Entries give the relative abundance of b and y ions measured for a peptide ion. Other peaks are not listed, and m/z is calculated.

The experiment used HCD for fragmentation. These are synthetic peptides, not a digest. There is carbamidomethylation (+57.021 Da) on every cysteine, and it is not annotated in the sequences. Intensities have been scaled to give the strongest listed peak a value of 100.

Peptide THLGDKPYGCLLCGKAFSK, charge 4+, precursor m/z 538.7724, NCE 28
147.113, 8 "y(1)" / 234.145, 3 "y(2)" / 239.114, 47 "b(2)" / 352.198, 16 "b(3)"
375.201, 2 "b(7)++" / 399.202, 8 "y(7)++" / 409.219, 2 "b(4)" / 452.250, 6 "y(4)"
455.744, 4 "y(8)++" / 456.732, 3 "b(8)++" / 485.243, 2 "b(9)++" / 500.916, 21 "y(13)+++"
524.246, 6 "b(5)" / 543.614, 3 "y(14)+++" / 565.258, 9 "b(10)++" / 581.957, 2 "y(15)+++"
592.302, 3 "y(10)++" / 600.964, 42 "y(16)+++" / 620.812, 11 "y(11)++" / 621.800, 14 "b(11)++"
637.367, 10 "y(6)" / 638.659, 100 "y(17)+++" / 640.315, 2 "b(17)+++" / 652.341, 6 "b(6)"
669.326, 4 "b(18)+++" / 678.342, 7 "b(12)++" / 684.345, 3 "y(18)+++" / 702.344, 9 "y(12)++"
750.871, 34 "y(13)++" / 797.397, 19 "y(7)" / 900.942, 2 "y(16)++" / 910.482, 6 "y(8)"

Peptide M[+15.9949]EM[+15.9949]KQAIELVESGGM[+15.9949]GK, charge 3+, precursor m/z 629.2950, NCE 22
204.134, 2 "y(2)" / 341.147, 2 "y(7)++" / 351.170, 1 "y(3)" / 376.159, 8 "b(6)++"
390.681, 8 "y(8)++" / 408.191, 7 "y(4)" / 432.701, 8 "b(7)++" / 447.223, 8 "y(9)++"
465.213, 31 "y(5)" / 497.223, 70 "b(8)++" / 511.745, 4 "y(10)++" / 552.245, 44 "y(6)"
553.765, 100 "b(9)++" / 568.287, 2 "y(11)++" / 603.299, 62 "b(10)++" / 603.805, 32 "y(12)++"
667.820, 34 "b(11)++" / 681.287, 90 "y(7)" / 711.336, 13 "b(12)++" / 751.311, 9 "b(6)"
780.356, 36 "y(8)" / 841.875, 4 "b(15)++" / 864.395, 9 "b(7)" / 893.440, 14 "y(9)"
993.438, 16 "b(8)" / 1022.482, 12 "y(10)" / 1106.522, 10 "b(9)" / 1205.590, 1 "b(10)"

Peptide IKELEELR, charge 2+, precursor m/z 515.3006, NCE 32
175.119, 8 "y(1)" / 242.186, 9 "b(2)" / 288.203, 12 "y(2)" / 371.229, 8 "b(3)"
417.246, 6 "y(3)" / 458.759, 41 "y(7)++" / 546.288, 10 "y(4)" / 659.372, 31 "y(5)"
742.398, 2 "b(6)" / 788.415, 100 "y(6)" / 916.510, 14 "y(7)"

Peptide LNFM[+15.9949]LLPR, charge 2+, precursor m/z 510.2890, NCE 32
175.119, 70 "y(1)" / 228.134, 68 "b(2)" / 272.172, 100 "y(2)" / 385.256, 43 "y(3)"
396.725, 45 "y(6)++" / 498.340, 100 "y(4)" / 635.322, 20 "b(5)" / 645.375, 69 "y(5)"
792.444, 76 "y(6)" / 906.487, 39 "y(7)"

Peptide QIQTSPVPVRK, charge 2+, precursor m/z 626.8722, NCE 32
147.113, 3 "y(1)" / 242.150, 23 "b(2)" / 303.214, 5 "y(2)" / 348.232, 4 "y(6)++"
370.208, 11 "b(3)" / 391.748, 3 "y(7)++" / 442.272, 2 "y(8)++" / 471.256, 3 "b(4)"
499.335, 55 "y(4)" / 506.301, 7 "y(9)++" / 553.819, 14 "b(10)++" / 558.288, 2 "b(5)"
562.843, 3 "y(10)++" / 598.404, 5 "y(5)" / 695.456, 100 "y(6)" / 782.488, 43 "y(7)"
883.536, 60 "y(8)" / 1011.595, 65 "y(9)" / 1124.679, 3 "y(10)"

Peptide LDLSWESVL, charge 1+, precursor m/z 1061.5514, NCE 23
318.202, 1 "y(3)" / 342.202, 3 "b(3)" / 429.234, 8 "b(4)" / 447.245, 4 "y(4)"
615.314, 25 "b(5)" / 633.324, 21 "y(5)" / 720.356, 5 "y(6)" / 744.356, 59 "b(6)"
831.388, 43 "b(7)" / 833.440, 5 "y(7)" / 930.457, 100 "b(8)" / 948.467, 1 "y(8)"

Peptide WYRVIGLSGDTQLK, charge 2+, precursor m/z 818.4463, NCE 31
147.113, 75 "y(1)" / 260.197, 75 "y(2)" / 489.303, 75 "y(4)" / 624.822, 25 "b(11)++"
718.404, 25 "b(5)" / 888.509, 50 "b(7)" / 918.489, 25 "y(9)" / 1147.589, 100 "b(10)"
1248.637, 25 "b(11)" / 1376.696, 50 "b(12)" / 1489.780, 25 "b(13)"

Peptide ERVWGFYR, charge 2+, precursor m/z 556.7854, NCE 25
175.119, 21 "y(1)" / 286.151, 6 "b(2)" / 338.182, 3 "y(2)" / 364.679, 1 "y(5)++"
385.219, 3 "b(3)" / 414.214, 2 "y(6)++" / 485.251, 1 "y(3)" / 492.264, 100 "y(7)++"
542.272, 13 "y(4)" / 571.299, 4 "b(4)" / 628.320, 2 "b(5)" / 728.352, 12 "y(5)"
775.389, 9 "b(6)" / 827.420, 13 "y(6)" / 938.452, 14 "b(7)"

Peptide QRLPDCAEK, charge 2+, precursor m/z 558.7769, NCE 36
147.113, 57 "y(1)" / 276.155, 24 "y(2)" / 285.167, 24 "b(2)" / 305.669, 4 "b(5)++"
347.193, 14 "y(3)" / 360.155, 4 "y(6)++" / 385.684, 16 "b(6)++" / 398.251, 16 "b(3)"
421.203, 6 "b(7)++" / 485.724, 1 "b(8)++" / 507.223, 38 "y(4)" / 610.331, 100 "b(5)"
622.250, 5 "y(5)" / 719.303, 24 "y(6)" / 770.361, 30 "b(6)" / 832.387, 12 "y(7)"
841.398, 46 "b(7)" / 970.441, 46 "b(8)"